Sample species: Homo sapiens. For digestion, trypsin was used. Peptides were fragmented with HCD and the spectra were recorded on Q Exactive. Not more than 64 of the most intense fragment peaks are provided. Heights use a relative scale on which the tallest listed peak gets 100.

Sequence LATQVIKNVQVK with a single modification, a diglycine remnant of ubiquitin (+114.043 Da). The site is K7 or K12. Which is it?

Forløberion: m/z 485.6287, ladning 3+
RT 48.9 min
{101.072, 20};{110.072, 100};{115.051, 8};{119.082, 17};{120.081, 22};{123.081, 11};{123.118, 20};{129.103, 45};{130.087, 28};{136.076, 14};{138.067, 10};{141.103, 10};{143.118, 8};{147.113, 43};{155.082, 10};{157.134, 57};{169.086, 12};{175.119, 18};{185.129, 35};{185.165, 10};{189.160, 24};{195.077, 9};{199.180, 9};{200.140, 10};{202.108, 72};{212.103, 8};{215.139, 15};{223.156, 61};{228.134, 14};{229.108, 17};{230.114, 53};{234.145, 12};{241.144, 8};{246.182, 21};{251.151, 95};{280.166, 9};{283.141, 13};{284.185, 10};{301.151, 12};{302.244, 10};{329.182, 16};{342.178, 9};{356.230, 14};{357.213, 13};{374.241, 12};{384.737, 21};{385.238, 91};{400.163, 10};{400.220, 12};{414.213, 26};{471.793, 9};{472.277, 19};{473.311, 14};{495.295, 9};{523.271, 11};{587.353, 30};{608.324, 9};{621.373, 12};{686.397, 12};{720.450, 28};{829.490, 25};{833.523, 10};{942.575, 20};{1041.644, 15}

The modified site is K7, giving LATQVIK[GG]NVQVK. Looking at y1 at 147.113, y2 at 246.182 and y4 at 473.311, the match is with K7, not with K12.

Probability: 0.99
Assignments: 101.072 immonium Q, 129.103 y1-H2O, 130.087 y1-NH3, 147.113 y1, 157.134 a2, 185.129 b2, 246.182 y2, 283.141 int(ATQ-H2O), 301.151 int(ATQ), 329.182 int(TQV), 342.178 int(NVQ), 356.230 y3-H2O, 357.213 y3-NH3, 374.241 y3, 400.220 int(ATQV), 471.793 y7^2+, 473.311 y4, 495.295 b5-H2O, 587.353 y5, 829.490 y6, 942.575 y7, 1041.644 y8